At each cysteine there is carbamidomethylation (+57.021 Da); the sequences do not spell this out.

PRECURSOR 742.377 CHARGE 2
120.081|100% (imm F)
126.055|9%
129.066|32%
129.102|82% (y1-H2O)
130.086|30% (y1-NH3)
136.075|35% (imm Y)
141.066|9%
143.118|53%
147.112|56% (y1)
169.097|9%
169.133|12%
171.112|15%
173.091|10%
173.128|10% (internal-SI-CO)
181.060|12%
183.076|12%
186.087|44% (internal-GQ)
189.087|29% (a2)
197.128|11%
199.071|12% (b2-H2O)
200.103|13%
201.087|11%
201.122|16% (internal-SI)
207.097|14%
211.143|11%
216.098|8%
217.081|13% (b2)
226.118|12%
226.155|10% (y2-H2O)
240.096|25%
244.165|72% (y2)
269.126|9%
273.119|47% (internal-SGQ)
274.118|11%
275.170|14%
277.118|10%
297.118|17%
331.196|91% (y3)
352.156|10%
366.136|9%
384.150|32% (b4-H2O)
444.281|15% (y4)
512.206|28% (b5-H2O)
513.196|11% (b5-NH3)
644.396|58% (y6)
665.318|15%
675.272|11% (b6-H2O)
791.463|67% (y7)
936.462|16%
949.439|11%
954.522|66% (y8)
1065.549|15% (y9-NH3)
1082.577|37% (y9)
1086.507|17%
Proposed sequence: ESGQQYFSIISPK
Est. probability: 0.99
Calculated mass: 1482.7355 Da; Explained intensity: 70%; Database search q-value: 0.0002; Neutral mass: 1482.739 Da; Order taken from the database: E1-S2, G3-Q4, S8-I9

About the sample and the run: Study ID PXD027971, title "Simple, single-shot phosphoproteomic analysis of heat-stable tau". The study covers Macaca mulatta and Rattus norvegicus. Experimental condition: material: dorsolateral prefrontal cortex; time: 19.5 years of age; age group: aged, low tau phosphorylation; extract: heat-stable fraction, total lysate (unenriched). The protein sample was treated with trypsin for digestion. Spectra from Q Exactive.